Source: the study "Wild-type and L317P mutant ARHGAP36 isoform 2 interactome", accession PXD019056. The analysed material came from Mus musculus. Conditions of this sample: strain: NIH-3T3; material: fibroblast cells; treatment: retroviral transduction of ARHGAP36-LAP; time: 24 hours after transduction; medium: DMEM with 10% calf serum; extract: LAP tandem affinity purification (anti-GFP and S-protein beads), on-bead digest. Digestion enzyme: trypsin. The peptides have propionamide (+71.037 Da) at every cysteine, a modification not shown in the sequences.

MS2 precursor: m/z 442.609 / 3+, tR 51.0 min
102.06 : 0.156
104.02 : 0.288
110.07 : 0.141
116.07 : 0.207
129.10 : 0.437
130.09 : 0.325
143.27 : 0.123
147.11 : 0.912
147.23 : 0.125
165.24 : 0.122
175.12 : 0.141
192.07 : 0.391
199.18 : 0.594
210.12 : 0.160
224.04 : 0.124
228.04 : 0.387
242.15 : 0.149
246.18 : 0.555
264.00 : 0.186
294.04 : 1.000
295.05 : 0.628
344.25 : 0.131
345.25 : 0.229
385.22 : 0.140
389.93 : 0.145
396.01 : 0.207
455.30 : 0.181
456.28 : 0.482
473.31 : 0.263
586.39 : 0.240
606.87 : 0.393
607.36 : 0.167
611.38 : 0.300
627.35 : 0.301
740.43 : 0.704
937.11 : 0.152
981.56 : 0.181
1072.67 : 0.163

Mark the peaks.
y(1) at 147.11, b(6) at 740.43, a(2) at 199.18, y(2) at 246.18, y(4)-17 at 456.28, y(1)-18 at 129.10, y(10)^2 at 606.87, y(1)-17 at 130.09, b(5) at 611.38, y(4) at 473.31, y(5) at 586.39, y(3) at 345.25, y(4)-18 at 455.30, b(8) at 981.56, imm E at 102.06, internal-LQ at 242.15, internal-RID at 385.22

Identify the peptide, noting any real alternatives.
LLRIDELQVVK
Confidence: 0.99